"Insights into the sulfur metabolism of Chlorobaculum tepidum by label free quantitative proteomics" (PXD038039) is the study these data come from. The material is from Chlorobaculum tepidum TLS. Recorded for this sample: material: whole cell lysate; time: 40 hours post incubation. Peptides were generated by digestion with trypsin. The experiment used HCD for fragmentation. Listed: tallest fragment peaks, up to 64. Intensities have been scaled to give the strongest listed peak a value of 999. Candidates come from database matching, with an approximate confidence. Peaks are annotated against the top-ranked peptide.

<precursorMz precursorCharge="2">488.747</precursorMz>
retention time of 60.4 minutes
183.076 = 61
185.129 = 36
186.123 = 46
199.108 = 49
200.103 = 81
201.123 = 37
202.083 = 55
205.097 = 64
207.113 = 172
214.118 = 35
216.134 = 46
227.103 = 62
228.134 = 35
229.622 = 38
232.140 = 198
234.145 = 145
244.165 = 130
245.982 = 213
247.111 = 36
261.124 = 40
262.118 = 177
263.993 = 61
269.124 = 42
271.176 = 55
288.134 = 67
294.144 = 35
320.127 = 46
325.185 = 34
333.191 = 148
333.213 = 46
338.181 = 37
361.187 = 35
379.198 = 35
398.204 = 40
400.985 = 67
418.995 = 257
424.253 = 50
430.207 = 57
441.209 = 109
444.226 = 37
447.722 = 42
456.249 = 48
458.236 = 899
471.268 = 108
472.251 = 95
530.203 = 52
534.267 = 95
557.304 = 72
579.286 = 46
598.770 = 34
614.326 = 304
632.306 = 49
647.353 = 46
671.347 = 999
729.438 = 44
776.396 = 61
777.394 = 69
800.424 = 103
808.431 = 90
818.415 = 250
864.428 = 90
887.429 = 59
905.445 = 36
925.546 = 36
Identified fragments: 199.108 (internal-PE-CO), 205.097 (internal-FG), 214.118 (internal-GGV), 227.103 (internal-PE), 232.140 (y(2)), 262.118 (internal-FGG), 288.134 (b(3)-H2O), 361.187 (internal-FGGV), 441.209 (y(4)-NH3), 444.226 (y(9)-H2O++), 458.236 (y(4)), 557.304 (y(5)), 614.326 (y(6)), 671.347 (y(7)), 818.415 (y(8)), 887.429 (y(9)-H2O), 905.445 (y(9))
Match: ASFGGVPEGR (99%)
Cleavages seen: 7 of 9; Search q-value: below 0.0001; Protein: Type I restriction system specificity protein (hsdS-2, Q8KBA9); Organism: Chlorobaculum tepidum; Neutral mass: 975.479 Da; Order not fixed by the main ion series: P7-E8, G9-R10